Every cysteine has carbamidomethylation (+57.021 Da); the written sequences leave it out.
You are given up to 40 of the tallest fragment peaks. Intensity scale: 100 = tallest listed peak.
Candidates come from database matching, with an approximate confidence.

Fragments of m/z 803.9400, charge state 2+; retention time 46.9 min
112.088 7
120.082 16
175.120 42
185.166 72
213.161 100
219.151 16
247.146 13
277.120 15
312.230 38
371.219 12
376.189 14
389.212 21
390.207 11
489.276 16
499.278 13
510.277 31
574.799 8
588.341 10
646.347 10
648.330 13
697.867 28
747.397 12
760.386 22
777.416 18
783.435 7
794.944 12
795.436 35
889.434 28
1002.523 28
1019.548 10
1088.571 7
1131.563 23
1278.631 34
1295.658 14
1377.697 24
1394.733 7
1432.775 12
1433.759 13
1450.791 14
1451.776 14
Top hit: LVVFELENFQGRR, probability 0.90
Modifications: none | Elemental formula: C73H115N21O20 | Monoisotopic mass: 1605.8627 Da | Bond coverage: 7 of 12 | Protein: Beta-crystallin B1 (CRYBB1, P53674) | Protein positions: 61-73 | Taxon: Homo sapiens | Observed mass: 1605.865 Da
Peaks accounted for: b2+ at 213.161, a2+ at 185.166, y1+ at 175.120, b3+ at 312.230, prec-NH3++ at 795.436, y10-NH3+ at 1278.631, y8++ at 510.277, y11++ at 697.867, y8-NH3+ at 1002.523, y7-NH3+ at 889.434, y11-NH3+ at 1377.697, y9-NH3+ at 1131.563, y6-NH3+ at 760.386, y6++ at 389.212, y6+ at 777.416, int VF-CO at 219.151, int VFEL at 489.276, Imm-F at 120.082, int FE at 277.120, int VFE at 376.189, y10+ at 1295.658, y4-NH3+ at 499.278, int VF at 247.146, y10++ at 648.330, prec-H2O++ at 794.944, b12+ at 1432.775, y3-NH3+ at 371.219, y12++ at 747.397, int FEL at 390.207, y5-NH3+ at 646.347, b5+ at 588.341, y8+ at 1019.548, y9++ at 574.799, Imm-R-NH3 at 112.088, y11+ at 1394.733

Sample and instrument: The sample material stems from Homo sapiens. The proteins underwent trypsin digestion. Frag. method: HCD.